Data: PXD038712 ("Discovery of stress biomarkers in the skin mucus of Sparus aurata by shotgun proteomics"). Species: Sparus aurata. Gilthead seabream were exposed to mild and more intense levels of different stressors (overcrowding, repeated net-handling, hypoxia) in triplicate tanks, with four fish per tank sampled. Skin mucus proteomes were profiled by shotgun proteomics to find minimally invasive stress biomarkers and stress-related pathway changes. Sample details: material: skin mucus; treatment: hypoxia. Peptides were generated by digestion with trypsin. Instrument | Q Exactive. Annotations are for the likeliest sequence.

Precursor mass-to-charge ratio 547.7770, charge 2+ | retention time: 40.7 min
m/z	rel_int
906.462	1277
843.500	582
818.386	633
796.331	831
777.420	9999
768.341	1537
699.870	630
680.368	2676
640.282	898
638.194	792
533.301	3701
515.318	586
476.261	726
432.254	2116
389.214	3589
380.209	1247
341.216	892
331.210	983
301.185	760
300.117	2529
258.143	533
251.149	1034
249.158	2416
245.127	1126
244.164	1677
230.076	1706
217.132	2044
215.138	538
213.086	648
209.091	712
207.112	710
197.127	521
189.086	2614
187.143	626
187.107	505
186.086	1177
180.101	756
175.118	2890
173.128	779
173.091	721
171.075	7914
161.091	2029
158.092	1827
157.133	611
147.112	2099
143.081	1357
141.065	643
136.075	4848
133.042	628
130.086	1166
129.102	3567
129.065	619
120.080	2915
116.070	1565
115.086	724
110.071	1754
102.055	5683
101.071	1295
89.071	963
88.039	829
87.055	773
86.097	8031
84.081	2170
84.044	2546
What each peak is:
  175.118 y(1) +R
  331.210 y(3) +GV
  432.254 y(4) +T
  533.301 y(5) +T
  680.368 y(6) +F
  777.420 y(7) +P
  389.214 y(7)++
  906.462 y(8) +E
  189.086 b(2) +ST
  158.092 y(1)-NH3
  380.209 y(7)-H2O++
  171.075 b(2)-H2O
  300.117 b(3)-H2O
  161.091 a(2)
  217.132 int(PF-CO)
  245.127 int(PF)
  258.143 int(TGV)
  84.044 immonium E-H2O
  102.055 immonium E
  120.080 immonium F
Proposed sequence: STEPFTTGVR (99%)
Elemental formula: C47H75N13O17
Calculated mass: 1093.5404 Da
Share of listed intensity explained: 51%
Bonds covered: 7 of 9
Taxon: Sparus aurata
Order not fixed by the main ion series: S1-T2, G8-V9